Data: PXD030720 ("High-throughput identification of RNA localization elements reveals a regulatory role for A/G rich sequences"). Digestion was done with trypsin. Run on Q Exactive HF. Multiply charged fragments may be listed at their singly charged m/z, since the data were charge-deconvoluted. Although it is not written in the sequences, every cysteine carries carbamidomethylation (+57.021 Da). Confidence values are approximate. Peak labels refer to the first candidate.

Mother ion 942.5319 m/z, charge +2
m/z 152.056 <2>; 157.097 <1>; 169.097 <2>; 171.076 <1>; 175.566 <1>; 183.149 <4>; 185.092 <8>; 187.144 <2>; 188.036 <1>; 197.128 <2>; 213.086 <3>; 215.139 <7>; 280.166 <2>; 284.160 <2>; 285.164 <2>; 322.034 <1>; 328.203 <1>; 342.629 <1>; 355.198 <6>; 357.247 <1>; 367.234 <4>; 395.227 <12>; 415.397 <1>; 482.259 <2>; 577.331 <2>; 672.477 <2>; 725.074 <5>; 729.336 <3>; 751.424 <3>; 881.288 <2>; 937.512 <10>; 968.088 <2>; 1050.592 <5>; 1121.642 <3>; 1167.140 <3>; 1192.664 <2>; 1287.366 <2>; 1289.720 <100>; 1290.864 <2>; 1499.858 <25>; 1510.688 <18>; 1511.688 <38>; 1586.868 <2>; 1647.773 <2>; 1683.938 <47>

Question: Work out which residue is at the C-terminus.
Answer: K (lysine).

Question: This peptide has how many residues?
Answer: 20 residues in total.

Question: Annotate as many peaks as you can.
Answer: y3+ +PLK (357.247), y10+ (937.512), y11+ +L (1050.592), y12+ +A (1121.642), y13+ +A (1192.664), y14+ +P (1289.720), y16+ +PL (1499.858), y17+ +S (1586.868), y18+ +P (1683.938), b5+ (482.259), b3-H2O+ (280.166), b6-H2O+ (577.331), int(SP-CO) (157.097), int(PA) (169.097), int(SP) (185.092), int(PSPL) (395.227)

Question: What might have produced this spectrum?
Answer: LSPSPLPAALGSGPGPQPLK, probability 99%

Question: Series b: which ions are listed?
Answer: b5.

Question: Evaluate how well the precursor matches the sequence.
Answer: Theoretical m/z = 942.5331, thus error = -1.3 ppm.